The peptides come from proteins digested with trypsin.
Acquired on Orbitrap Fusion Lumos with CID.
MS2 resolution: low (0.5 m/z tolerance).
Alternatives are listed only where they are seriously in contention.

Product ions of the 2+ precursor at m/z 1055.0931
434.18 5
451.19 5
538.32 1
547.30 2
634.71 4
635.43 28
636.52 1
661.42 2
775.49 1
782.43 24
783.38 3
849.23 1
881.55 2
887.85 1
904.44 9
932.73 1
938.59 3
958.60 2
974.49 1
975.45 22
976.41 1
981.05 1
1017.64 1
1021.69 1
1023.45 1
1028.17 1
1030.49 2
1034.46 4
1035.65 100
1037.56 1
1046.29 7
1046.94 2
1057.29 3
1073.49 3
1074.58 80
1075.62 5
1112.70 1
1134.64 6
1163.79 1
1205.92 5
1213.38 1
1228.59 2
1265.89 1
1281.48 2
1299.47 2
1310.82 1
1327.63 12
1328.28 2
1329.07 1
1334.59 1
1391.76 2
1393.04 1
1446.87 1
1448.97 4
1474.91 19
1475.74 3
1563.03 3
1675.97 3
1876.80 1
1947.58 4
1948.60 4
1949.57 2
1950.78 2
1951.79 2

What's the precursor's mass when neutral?
2108.172 Da, from (m/z − 1.00728) × 2.

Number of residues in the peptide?
The peptide is 15 residues long.

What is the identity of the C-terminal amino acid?
It is lysine (K).

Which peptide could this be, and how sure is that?
(+304.21)-ELNGGEAVPGVFPSK(+304.21) - 0.99

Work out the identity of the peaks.
451.19 -> y1+, 635.43 -> y3+, 782.43 -> y4+, 938.59 -> y6+, 1035.65 -> y7+, 1134.64 -> y8+, 1205.92 -> y9+, 1448.97 -> y12+, 1563.03 -> y13+, 1675.97 -> y14+, 434.18 -> b1+, 547.30 -> b2+, 661.42 -> b3+, 904.44 -> b6+, 975.45 -> b7+, 1074.58 -> b8+, 1327.63 -> b11+, 1474.91 -> b12+, 1046.29 -> parent-H2O++, 636.52 -> y3+ iso1, 783.38 -> y4+ iso1, 976.41 -> b7+ iso1, 1075.62 -> b8+ iso1, 1475.74 -> b12+ iso1

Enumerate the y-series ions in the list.
y1, y3, y4, y6, y7, y8, y9, y12, y13 and y14.

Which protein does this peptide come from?
RNA polymerase II subunit A C-terminal domain phosphatase (Ctdp1, Q7TSG2), residues 384 to 398.